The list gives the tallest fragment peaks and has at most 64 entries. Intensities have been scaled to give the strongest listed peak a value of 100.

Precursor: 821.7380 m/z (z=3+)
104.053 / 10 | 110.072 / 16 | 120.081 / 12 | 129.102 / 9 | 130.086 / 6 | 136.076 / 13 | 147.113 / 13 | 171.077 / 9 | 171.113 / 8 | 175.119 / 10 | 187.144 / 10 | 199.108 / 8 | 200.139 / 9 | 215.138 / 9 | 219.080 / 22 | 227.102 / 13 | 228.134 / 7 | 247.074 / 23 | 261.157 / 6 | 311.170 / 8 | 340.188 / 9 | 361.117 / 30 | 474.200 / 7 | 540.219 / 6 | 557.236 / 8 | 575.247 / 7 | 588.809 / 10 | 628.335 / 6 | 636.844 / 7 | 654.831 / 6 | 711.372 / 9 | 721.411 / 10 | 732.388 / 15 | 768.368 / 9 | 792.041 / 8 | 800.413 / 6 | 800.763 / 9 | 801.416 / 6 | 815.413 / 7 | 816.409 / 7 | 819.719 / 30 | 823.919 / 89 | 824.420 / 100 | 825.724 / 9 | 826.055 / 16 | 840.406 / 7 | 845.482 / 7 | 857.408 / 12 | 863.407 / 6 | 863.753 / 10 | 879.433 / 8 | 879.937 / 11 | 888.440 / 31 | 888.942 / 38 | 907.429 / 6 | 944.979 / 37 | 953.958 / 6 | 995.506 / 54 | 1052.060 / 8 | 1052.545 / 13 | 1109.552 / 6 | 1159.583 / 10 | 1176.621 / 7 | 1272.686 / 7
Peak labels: 824.420 y14^2 13C; 823.919 y14^2; 995.506 y17^2; 888.942 y15^2 13C; 944.979 y16^2; 888.440 y15^2; 361.117 b3; 247.074 b2; 219.080 a2; 136.076 immonium Y; 227.102 internal EP; 879.937 y15-H2O^2 13C; 1159.583 y10-NH3; 104.053 immonium M; 721.411 y5; 187.144 internal LT-CO; 175.119 y1; 588.809 y10^2; 340.188 internal LEP; 200.139 internal NL-CO; 215.138 internal LT; 557.236 b5-H2O; 879.433 y15-H2O^2; 199.108 internal EP-CO; 815.413 y14-NH3^2; 1176.621 y10; 474.200 b4; 228.134 internal NL; 575.247 b5
Proposed peptide: DMNLTLEPEIMPAATDNRYIR
How sure: fairly confident, 90%
PTMs: none | Monoisotopic mass: 2462.1934 Da | Error: -0.5 ppm | Bonds covered: 9 of 20 | From protein: Aminoacylase-1 (ACY1, Q03154) | Organism: Homo sapiens | Measured neutral mass: 2462.192 Da | Order taken from the database: D1-M2, P8-M11, P12-D16, N17-I20

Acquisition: Taxon: Homo sapiens. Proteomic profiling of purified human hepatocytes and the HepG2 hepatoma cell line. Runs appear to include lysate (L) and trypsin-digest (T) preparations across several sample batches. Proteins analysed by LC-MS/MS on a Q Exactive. Recorded for this sample: method: Q Exactive, LC-MS/MS. Cleavage enzyme: trypsin. Peptide fragmentation: HCD.